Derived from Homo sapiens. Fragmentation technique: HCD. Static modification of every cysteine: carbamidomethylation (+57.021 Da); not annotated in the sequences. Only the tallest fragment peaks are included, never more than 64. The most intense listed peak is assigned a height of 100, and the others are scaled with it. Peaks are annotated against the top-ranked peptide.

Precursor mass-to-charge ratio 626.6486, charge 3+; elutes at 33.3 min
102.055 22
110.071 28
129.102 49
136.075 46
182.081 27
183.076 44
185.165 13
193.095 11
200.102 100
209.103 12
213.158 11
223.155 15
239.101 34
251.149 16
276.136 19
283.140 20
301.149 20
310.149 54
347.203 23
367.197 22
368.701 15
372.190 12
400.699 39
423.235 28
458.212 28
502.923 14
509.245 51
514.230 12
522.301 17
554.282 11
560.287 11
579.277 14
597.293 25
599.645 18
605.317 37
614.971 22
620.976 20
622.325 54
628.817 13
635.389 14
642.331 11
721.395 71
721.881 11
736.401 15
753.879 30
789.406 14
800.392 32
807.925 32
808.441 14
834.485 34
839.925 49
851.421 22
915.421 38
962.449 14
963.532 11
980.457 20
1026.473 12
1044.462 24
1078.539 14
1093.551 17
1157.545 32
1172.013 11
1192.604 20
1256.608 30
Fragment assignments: 182.081 -> y1 +Y; 239.101 -> y2 +G; 367.197 -> y3 +K; 514.230 -> y4 +M(+15.99); 642.331 -> y5 +K; 800.392 -> y7 +GT; 400.699 -> y7^2; 915.421 -> y8 +D; 458.212 -> y8^2; 1044.462 -> y9 +E; 1157.545 -> y10 +L; 579.277 -> y10^2; 1256.608 -> y11 +V; 628.817 -> y11^2; 753.879 -> y13^2 +HI; 789.406 -> y14^2 +A; 839.925 -> y15^2 +T; 560.287 -> y15^3; 200.102 -> b2 +AQ; 301.149 -> b3 +T; 372.190 -> b4 +A; 509.245 -> b5 +H; 622.325 -> b6 +I; 721.395 -> b7 +V; 834.485 -> b8 +L; 963.532 -> b9 +E; 1078.539 -> b10 +D; 736.401 -> y7-64; 368.701 -> y7-64^2; 851.421 -> y8-64; 1093.551 -> y10-64; 721.881 -> y13-64^2; 807.925 -> y15-64^2; 183.076 -> b2-17; 283.140 -> b3-18; 605.317 -> parent-64^3; 620.976 -> parent-17^3; 185.165 -> int. IV-28; 209.103 -> int. AH; 213.158 -> int. IV; 223.155 -> int. HI-28; 251.149 -> int. HI; 276.136 -> int. KM(+15.99); 310.149 -> int. TAH; 423.235 -> int. TAHI; 102.055 -> imm(E); 110.071 -> imm(H); 136.075 -> imm(Y)
Best candidate: AQTAHIVLEDGTKM(+15.99)KGY
Certainty: fairly high
Competing matches: none in contention
Modifications: oxidation on M14
Precursor mass error: -6.0 ppm
Intensity explained: 82%
Protein match: Carbamoyl-phosphate synthase [ammonia], mitochondrial (CPS1, P31327)
Protein positions: 43-59
Taxon: Homo sapiens
Stretches of unproven order: A1-Q2, G11-T12